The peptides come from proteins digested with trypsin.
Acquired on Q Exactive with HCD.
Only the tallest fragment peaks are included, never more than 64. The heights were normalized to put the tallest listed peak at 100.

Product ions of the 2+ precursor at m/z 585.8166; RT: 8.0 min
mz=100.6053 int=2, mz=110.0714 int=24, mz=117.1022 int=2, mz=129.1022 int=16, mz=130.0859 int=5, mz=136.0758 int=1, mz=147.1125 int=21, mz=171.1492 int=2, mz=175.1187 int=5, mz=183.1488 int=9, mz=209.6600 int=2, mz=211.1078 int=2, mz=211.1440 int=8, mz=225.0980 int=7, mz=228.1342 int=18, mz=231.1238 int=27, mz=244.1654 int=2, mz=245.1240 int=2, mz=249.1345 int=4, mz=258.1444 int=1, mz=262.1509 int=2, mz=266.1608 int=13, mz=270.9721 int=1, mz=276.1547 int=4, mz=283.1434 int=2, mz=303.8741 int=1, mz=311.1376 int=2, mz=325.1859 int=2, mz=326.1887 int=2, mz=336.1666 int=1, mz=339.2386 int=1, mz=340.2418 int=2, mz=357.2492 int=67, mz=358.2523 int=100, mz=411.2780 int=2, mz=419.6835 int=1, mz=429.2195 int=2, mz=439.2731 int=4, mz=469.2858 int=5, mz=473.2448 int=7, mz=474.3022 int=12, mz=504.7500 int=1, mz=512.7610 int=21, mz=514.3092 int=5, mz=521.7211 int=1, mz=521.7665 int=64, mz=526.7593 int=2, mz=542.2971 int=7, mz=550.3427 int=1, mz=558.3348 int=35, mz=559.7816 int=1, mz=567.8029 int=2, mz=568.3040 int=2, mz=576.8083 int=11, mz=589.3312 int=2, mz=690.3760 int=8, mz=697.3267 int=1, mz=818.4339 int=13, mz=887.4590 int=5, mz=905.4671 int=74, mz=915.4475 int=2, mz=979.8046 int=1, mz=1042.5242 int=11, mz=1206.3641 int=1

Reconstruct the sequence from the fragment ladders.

The precursor, m/z 585.8166 with charge state 2+, has neutral mass 1169.619 Da.

y-ion ladder, read starting at the C-terminus, from H2O plus a proton (19.018):
y1 175.1187: +156.1009 = R
y2 262.1509: +87.0322 = S
y4 474.3022: +212.1513 = tentatively L/I + V, order unknown
y5 589.3312: +115.0290 = D
y6 690.3760: +101.0448 = T
y7 818.4339: +128.0579 = Q
y8 905.4671: +87.0332 = S
y9 1042.5242: +137.0571 = H
From the last y ion to the intact peptide (MH+): 128.10 = K

b ions in order from the N-terminus, measured from a proton (1.007):
b2 266.1608: +265.1535 = tentatively H + K, order unknown
b ion 697.3267: +431.1659 = an open gap

The steps fix KHSQTD<gap 212.1513>SR, where a mass stands for residues that they leave open.

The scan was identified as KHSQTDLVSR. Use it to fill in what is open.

212.1513 = LV (calculated 212.152)
Peptide mass: 1169.615 Da (calculated).

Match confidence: 99%
Assignments: immonium H at 110.0714, y1 at 175.1187, int. HS at 225.0980, y2-NH3 at 245.1240, b2-NH3 at 249.1345, y2 at 262.1509, b2 at 266.1608, b3-NH3 at 336.1666, y4 at 474.3022, y9-H2O^2 at 512.7610, y9^2 at 521.7665, parent-H2O^2 at 576.8083, y5 at 589.3312, y6 at 690.3760, b6 at 697.3267, y7 at 818.4339, y8-H2O at 887.4590, y8 at 905.4671, y9 at 1042.5242